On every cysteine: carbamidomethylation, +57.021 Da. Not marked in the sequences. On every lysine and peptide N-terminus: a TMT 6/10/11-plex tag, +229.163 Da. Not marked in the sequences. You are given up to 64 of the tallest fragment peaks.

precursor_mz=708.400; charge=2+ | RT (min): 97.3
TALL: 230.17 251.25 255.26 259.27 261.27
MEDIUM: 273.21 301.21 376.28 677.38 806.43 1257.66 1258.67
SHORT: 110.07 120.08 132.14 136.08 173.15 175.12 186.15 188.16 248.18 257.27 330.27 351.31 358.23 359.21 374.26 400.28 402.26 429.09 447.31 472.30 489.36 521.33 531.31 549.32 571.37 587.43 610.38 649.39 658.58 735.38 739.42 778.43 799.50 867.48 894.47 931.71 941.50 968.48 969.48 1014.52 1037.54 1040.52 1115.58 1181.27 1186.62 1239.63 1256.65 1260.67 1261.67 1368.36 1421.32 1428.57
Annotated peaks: y1 = 376.28, y2 = 447.31, y3 = 610.38, y4 = 739.42, y5 = 867.48, y7 = 1115.58, b1 = 301.21, b2 = 402.26, b3 = 549.32, b4 = 677.38, b5 = 806.43, b6 = 969.48, b7 = 1040.52, b3-H2O = 531.31, a1 = 273.21, a2 = 374.26, a3 = 521.33, a4 = 649.39, a5 = 778.43, a6 = 941.50, imm F = 120.08, imm Y = 136.08, intact tag = 230.17
ID: ATFQEYAK, high
PTMs: only the fixed ones
Monoisotopic mass: 1414.7862 Da
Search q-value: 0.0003

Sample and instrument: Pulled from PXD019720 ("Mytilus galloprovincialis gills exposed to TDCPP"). The specimen is from Mytilus galloprovincialis. The sample: run type: fraction series; material: gills; mixed conditions: control, solvent control (acetone) and TDCPP 10 µg/L at 7 and 28 days; extract: high pH reversed-phase peptide fraction; fraction: fraction 5. Peptides were produced with trypsin as the protease. Note that the instrument was LTQ Orbitrap Elite.